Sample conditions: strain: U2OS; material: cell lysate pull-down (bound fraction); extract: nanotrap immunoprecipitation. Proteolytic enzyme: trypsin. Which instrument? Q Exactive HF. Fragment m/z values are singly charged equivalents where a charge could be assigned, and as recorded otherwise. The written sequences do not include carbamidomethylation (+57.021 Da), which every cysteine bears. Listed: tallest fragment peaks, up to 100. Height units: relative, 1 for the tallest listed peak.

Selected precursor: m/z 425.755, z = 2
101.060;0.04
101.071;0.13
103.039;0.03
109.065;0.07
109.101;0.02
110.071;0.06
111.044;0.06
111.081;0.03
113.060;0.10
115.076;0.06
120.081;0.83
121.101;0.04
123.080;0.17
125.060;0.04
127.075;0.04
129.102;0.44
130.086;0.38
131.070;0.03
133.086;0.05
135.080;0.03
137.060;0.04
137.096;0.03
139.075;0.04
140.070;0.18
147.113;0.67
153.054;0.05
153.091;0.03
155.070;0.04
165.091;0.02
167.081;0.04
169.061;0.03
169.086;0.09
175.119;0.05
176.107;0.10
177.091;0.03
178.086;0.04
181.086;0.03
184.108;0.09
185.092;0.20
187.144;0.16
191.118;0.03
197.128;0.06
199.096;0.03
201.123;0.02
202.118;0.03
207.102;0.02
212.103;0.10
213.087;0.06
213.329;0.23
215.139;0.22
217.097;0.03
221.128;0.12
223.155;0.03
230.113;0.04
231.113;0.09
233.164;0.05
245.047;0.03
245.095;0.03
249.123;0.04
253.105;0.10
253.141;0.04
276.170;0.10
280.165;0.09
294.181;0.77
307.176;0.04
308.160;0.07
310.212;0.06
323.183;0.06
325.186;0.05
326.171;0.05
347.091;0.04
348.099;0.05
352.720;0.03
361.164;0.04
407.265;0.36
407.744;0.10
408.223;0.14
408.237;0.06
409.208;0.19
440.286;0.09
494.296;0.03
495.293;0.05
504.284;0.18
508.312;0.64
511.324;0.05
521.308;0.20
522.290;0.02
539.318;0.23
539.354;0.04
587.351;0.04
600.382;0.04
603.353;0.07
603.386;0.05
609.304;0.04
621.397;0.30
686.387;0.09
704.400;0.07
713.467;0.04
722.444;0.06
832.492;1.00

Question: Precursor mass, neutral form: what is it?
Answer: In daltons, 849.495, from (m/z − 1.00728) × 2.

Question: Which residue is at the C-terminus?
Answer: Lysine, written K.

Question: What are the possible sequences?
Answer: QTLTLFK (99%)

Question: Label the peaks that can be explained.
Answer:
101.071 a1
120.081 immonium F
129.102 y1-H2O
130.086 y1-NH3
147.113 y1
187.144 int(TL-CO)
197.128 int(TL-H2O)
202.118 a2
212.103 b2-H2O
213.087 b2-NH3
215.139 int(TL)
230.113 b2
276.170 y2-H2O
294.181 y2
325.186 b3-H2O
326.171 b3-NH3
352.720 y6-H2O^2+
407.265 y3
508.312 y4
539.318 b5-H2O
603.386 y5-H2O
621.397 y5
686.387 b6-H2O
704.400 b6
722.444 y6

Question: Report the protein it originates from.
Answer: Aspartyl aminopeptidase (DNPEP, Q9ULA0), residues 463 to 469.

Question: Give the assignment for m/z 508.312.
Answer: Assignment for m/z 508.312: y4, i.e. the last 4 residues (TLFK), charge 1+.